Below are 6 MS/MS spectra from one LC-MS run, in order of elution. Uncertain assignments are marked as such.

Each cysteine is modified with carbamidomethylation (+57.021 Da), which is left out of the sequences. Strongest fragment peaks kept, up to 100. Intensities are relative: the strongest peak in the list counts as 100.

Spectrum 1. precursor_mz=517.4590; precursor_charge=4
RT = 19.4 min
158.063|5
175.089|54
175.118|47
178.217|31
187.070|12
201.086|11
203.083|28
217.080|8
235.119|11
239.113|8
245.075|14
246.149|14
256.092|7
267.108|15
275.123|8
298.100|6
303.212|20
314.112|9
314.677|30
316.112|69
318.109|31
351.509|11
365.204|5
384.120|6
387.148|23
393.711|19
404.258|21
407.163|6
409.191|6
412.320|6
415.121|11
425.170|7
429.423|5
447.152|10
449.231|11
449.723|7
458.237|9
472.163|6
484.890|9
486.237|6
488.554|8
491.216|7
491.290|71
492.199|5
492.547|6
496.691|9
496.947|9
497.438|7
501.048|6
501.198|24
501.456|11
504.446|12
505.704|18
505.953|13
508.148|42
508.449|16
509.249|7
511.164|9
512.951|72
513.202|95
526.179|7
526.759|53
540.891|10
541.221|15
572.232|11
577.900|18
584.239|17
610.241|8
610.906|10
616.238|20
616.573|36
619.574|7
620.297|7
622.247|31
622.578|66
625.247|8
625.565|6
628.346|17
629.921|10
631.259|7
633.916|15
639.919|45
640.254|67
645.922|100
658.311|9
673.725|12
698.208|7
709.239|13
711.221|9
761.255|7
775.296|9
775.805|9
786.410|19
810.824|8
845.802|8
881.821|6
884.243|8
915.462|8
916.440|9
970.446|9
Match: MADEAGSEADHEGTHSTKR, carrying a calcium ion in place of two protons (+37.947 Da) at an undetermined site (good, 90%)
Ions assigned:
175.12 → y1
303.21 → y2
404.26 → y3
491.29 → y4
246.15 → y4^2
628.35 → y5
314.68 → y5^2
365.20 → y6^2
786.41 → y7
393.71 → y7^2
915.46 → y8
458.24 → y8^2
526.76 → y9^2
351.51 → y9^3
810.82 → y15^2
540.89 → y15^3
622.25 → y17^3
645.92 → y18^3
203.08 → b2
318.11 → b3
447.15 → b4
526.18 → b15^3
449.23 → y8-H2O^2
449.72 → y8-NH3^2
711.22 → b14-H2O^2
175.09 → a2
512.95 → parent-H2O^4
513.20 → parent-NH3^4
187.07 → int(AD)
201.09 → int(EA)
217.08 → int(DE-CO)
239.11 → int(TH)
245.08 → int(DE)
267.11 → int(HE)
298.10 → int(ADE-H2O)
316.11 → int(ADE)
387.15 → int(ADEA)
541.22 → y15^3 iso1
622.58 → y17^3 iso1

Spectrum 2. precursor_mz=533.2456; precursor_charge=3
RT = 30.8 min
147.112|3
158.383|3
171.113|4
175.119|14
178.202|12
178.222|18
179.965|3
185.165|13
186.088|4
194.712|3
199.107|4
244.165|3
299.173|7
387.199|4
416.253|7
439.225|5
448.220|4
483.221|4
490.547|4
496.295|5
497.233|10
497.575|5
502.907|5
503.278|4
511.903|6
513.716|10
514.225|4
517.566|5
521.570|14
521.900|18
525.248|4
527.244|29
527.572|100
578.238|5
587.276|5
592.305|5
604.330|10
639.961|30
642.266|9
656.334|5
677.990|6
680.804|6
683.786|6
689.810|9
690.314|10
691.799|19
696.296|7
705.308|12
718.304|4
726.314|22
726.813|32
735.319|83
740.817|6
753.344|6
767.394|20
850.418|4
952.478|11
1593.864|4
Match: KSVQEFANCHLAR + a calcium ion in place of two protons (+37.947 Da) (site open) (good, 90%)
Ions assigned:
175.12 → y1
496.30 → y4
656.33 → y5
578.24 → y9^2
642.27 → y10^2
691.80 → y11^2
735.32 → y12^2
490.55 → y12^3
753.34 → y6-NH3
726.31 → y12-H2O^2
726.81 → y12-NH3^2
199.11 → b2-NH3
527.24 → parent-H2O^3
527.57 → parent-NH3^3
186.09 → int(AN)

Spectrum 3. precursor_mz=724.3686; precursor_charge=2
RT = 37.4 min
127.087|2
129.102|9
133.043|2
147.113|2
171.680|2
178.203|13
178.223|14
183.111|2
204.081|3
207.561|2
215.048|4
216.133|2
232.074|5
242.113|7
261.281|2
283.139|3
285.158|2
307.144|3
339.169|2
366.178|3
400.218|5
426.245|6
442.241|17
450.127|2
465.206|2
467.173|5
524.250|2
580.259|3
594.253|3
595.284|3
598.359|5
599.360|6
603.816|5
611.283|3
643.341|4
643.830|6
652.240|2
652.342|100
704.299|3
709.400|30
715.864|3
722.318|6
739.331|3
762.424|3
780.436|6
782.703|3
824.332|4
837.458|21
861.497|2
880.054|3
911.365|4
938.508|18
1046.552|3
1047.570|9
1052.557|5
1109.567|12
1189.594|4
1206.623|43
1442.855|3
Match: SGPPGNTGAPGIP[Oxidation]GPR (tentative, 55%); alternatively SGPPGNTGAP[Oxidation]GIPGPR (speculative, 15%)
Ions assigned for the first candidate:
442.24 → y4
709.40 → y7
780.44 → y8
837.46 → y9
938.51 → y10
1052.56 → y11
1109.57 → y12
1206.62 → y13
603.82 → y13^2
652.34 → y14^2
242.11 → b3
339.17 → b4
611.28 → b7
739.33 → b9
1189.59 → y13-NH3
643.34 → y14-H2O^2
643.83 → y14-NH3^2
594.25 → b7-NH3
722.32 → b9-NH3
283.14 → int(GAPG)
366.18 → int(PPGN)
524.25 → int(PPGNTG)

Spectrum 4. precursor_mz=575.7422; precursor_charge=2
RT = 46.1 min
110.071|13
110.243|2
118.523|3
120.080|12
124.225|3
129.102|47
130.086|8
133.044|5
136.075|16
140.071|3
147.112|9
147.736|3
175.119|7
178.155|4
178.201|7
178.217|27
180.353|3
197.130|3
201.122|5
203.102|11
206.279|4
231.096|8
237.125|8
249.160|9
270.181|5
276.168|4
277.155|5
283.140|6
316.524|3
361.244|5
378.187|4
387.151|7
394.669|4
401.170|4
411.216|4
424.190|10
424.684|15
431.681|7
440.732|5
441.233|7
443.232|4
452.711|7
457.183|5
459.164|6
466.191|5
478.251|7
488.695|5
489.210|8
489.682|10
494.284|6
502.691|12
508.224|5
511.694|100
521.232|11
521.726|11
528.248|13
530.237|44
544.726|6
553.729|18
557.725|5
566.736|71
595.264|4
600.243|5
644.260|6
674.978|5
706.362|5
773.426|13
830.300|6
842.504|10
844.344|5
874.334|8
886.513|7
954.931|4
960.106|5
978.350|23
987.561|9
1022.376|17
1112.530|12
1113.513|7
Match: YITLDEACK + a calcium ion in place of two protons (+37.947 Da) (site open) (tentative, 60%)
Ions assigned:
147.11 → y1
378.19 → y3
387.15 → y6^2
874.33 → y7
277.16 → b2
644.26 → b5
844.34 → b7
129.10 → y1-H2O
130.09 → y1-NH3
489.21 → y4-H2O
249.16 → a2
566.74 → parent-H2O^2
133.04 → C(cam) immonium
136.08 → Y immonium

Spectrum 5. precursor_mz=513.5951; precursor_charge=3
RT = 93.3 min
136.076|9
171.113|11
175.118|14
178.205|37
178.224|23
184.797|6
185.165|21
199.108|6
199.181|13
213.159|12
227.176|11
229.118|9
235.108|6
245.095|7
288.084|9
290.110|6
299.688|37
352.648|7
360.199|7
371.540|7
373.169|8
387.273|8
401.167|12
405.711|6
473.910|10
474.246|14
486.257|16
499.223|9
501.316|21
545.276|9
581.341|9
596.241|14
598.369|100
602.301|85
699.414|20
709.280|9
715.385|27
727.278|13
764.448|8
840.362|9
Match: TPM[Oxidation]YSMITPNVLR (fair, 75%); alternatively TPMYSM[Oxidation]ITPNVLR (speculative, 20%)
Ions assigned for the first candidate:
175.12 → y1
387.27 → y3
501.32 → y4
598.37 → y5
299.69 → y5^2
699.41 → y6
199.11 → b2
596.24 → b5
727.28 → b6
840.36 → b7
581.34 → y5-NH3
709.28 → b6-H2O
171.11 → a2
185.17 → int(VL-CO)
213.16 → int(VL)
245.10 → int(PM[Oxidation])
136.08 → Y immonium

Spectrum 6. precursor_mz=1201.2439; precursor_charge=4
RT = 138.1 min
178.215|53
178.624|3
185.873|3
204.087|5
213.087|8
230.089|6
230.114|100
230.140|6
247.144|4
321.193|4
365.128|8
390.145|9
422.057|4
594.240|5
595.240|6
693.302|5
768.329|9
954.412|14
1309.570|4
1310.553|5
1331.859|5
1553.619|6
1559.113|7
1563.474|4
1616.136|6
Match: DTWVEHWPEEDECQDEENQKQCQDLGTFTENMVVFGCPN with an M+1 precursor (tentative, 55%)
Ions assigned:
230.11 → y2
390.15 → y3
594.24 → y5
693.30 → y6
768.33 → b6
954.41 → b7
1553.62 → b12
213.09 → y2-NH3
247.14 → int(VF)
365.13 → int(FGC)
595.24 → y5 iso1

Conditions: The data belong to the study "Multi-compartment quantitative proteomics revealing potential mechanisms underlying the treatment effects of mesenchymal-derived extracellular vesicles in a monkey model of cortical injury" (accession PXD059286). Source organism: Macaca mulatta. The sample: material: depleted plasma; health: cortical injury of primary motor cortex; time: 14 days after injury (before second infusion). Proteins were subjected to digestion with trypsin. MS2 spectra: HCD, acquired on Orbitrap Fusion Lumos.